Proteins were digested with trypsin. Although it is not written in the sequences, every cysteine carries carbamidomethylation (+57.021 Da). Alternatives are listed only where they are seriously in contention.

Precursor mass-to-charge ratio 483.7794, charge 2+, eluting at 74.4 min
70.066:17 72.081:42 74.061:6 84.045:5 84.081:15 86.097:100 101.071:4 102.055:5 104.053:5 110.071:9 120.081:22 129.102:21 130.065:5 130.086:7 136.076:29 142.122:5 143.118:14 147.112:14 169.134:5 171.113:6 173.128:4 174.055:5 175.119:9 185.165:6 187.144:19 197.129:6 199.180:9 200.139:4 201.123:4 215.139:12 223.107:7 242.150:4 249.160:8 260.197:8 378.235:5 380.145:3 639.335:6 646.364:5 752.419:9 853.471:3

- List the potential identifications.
  LTLTYDLK
Confidence in the match: probable, 95%

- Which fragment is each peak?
  147.11: y1 | 260.20: y2 | 639.34: y5 | 752.42: y6 | 853.47: y7 | 215.14: b2 | 129.10: y1-H2O | 130.09: y1-NH3 | 197.13: b2-H2O | 187.14: a2 | 380.15: int TYD | 74.06: T immonium | 84.08: K-NH3 immonium | 86.10: L/I immonium | 136.08: Y immonium